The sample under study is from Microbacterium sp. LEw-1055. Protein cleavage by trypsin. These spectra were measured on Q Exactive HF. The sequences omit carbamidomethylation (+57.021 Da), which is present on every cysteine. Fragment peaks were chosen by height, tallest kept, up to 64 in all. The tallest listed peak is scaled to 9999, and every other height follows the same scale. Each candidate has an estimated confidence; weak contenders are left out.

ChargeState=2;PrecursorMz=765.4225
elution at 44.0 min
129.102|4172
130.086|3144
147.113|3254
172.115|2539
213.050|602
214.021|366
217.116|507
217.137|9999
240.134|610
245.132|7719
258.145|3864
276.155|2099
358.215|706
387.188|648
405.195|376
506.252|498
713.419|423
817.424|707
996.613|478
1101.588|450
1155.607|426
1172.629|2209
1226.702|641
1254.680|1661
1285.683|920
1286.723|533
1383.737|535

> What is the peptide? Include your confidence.
MLIAQRPTLTEEK
Match confidence: confident

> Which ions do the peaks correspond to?
129.102 (y1-H2O+), 130.086 (y1-NH3+), 147.113 (y1+), 217.137 (a2+), 245.132 (b2+), 258.145 (y2-H2O+), 276.155 (y2+), 358.215 (b3+), 387.188 (y3-H2O+), 405.195 (y3+), 506.252 (y4+), 713.419 (b6+), 817.424 (y7+), 1101.588 (y9+), 1155.607 (y10-NH3+), 1172.629 (y10+), 1254.680 (b11+), 1383.737 (b12+)